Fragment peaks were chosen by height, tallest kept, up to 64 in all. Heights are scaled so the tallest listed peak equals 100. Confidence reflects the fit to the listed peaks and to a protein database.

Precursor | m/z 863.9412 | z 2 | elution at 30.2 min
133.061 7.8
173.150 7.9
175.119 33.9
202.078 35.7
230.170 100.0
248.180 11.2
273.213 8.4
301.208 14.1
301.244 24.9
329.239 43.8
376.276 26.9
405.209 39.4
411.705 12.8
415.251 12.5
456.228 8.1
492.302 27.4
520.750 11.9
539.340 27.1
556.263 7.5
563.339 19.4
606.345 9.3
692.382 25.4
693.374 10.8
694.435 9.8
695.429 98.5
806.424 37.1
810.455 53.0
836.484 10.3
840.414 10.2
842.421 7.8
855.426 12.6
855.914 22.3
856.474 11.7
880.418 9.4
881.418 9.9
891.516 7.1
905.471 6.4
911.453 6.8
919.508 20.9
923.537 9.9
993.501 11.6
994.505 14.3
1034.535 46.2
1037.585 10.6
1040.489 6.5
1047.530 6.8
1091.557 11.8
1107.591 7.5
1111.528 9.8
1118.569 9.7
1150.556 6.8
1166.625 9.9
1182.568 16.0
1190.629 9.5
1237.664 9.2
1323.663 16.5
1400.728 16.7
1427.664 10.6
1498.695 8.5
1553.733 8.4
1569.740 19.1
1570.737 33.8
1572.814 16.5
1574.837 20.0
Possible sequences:
* (tmt)-ANYNMGLITDTER - weak
Observed mass: 1725.868 Da
What each peak is:
175.119,y1
230.170,cleaved tag
273.213,a1
301.208,b1
405.209,y3
415.251,b2
855.426,p-NH3 2+
880.418,b6
881.418,b6 M+1
993.501,b7
994.505,b7 M+1

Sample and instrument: The sample originates from Chryseobacterium sp. P567. Sample conditions: strain: WX1; material: cells; time: 24 h; medium: doxycycline degradation medium. Peptides were produced with trypsin as the protease. Mass spectrometer: Orbitrap Exploris 480. Fragmentation method: HCD.